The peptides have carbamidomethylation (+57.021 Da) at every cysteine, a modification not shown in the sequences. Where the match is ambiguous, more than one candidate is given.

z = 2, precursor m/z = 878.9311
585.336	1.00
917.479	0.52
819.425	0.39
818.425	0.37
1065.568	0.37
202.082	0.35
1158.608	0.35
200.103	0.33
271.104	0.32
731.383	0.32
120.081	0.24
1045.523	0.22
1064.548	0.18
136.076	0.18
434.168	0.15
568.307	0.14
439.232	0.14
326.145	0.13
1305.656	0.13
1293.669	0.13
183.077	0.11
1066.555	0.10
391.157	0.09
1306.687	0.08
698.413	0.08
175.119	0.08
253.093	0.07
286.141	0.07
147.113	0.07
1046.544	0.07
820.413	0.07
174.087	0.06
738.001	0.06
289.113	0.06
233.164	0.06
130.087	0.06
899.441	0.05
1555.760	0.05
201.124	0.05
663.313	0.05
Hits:
  NSSYFIEW[Dioxidation]IPNNIK (confidence 0.90)
Theoretical neutral mass: 1755.8468 Da | Precursor error: +0.5 ppm | Explained intensity: 49% | Bonds covered: 7 of 13 | From protein: Tubulin beta chain (TB927.1.2330, Q4GYY6) | Protein's organism: Trypanosoma brucei
Identified fragments: {"y5": 585.336, "b2": 202.082, "y9": 1158.608, "b3-H2O": 271.104, "immonium F": 120.081, "y8": 1045.523, "immonium Y": 136.076, "b4-H2O": 434.168, "y5-NH3": 568.307, "int. IPNN": 439.232, "int. PNN": 326.145, "y6": 698.413, "y1": 147.113, "a2": 174.087, "b3": 289.113, "y1-NH3": 130.087, "y12": 1555.760}

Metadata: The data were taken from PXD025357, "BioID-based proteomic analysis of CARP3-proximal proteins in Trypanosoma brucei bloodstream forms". The sample originates from Trypanosoma brucei. Experimental condition: material: cells; time: bloodstream form. The peptides result from digestion with trypsin. The spectra were recorded on Q Exactive. Fragment m/z values are singly charged equivalents where a charge could be assigned, and as recorded otherwise.